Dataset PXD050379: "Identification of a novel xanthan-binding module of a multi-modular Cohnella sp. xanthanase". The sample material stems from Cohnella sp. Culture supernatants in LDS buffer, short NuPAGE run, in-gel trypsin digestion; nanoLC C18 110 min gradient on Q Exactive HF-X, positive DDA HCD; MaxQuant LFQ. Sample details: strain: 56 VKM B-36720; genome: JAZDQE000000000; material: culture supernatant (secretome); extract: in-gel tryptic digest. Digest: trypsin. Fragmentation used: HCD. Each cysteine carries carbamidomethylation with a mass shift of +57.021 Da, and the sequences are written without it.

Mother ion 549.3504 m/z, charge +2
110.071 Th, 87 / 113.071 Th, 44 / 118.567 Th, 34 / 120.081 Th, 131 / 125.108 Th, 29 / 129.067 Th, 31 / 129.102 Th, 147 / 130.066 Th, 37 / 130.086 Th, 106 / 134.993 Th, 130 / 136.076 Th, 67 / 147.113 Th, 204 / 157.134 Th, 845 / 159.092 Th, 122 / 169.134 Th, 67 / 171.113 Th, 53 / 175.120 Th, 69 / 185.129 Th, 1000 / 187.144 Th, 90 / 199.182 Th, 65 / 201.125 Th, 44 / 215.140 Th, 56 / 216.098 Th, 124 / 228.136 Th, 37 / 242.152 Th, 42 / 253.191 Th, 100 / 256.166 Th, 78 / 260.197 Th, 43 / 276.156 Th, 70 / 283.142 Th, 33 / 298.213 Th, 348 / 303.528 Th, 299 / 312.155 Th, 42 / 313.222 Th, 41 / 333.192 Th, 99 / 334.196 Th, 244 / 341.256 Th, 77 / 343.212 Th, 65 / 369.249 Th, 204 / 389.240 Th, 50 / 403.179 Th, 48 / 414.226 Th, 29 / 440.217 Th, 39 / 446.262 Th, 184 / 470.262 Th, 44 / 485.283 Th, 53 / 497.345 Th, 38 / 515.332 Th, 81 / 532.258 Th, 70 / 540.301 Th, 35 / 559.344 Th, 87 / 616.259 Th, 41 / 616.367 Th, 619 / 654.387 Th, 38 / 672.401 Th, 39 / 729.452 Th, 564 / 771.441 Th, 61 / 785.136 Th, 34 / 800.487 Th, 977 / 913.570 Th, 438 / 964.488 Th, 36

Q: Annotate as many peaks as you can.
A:
b2	185.13
y8	800.49
a2	157.13
y6	616.37
y7	729.45
y9	913.57
b3	298.21
y1	147.11
b4	369.25
y4	446.26
y1-H2O	129.10
y1-NH3	130.09
y5	559.34
a4	341.26
y2	276.16
internal LG	171.11
y3	389.24
internal ALG	242.15
internal GLG	228.14

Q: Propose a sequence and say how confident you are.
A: ALIALGLGLEK, 99%

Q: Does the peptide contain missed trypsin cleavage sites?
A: The peptide contains none.

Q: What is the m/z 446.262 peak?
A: Assignment for m/z 446.262: y4, i.e. the last 4 residues (GLEK), charge 1+.

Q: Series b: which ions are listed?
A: b2, b3 and b4.

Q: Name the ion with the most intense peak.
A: The ion observed at m/z 185.129 is b2. It represents the first 2 residues (AL), charge 1+.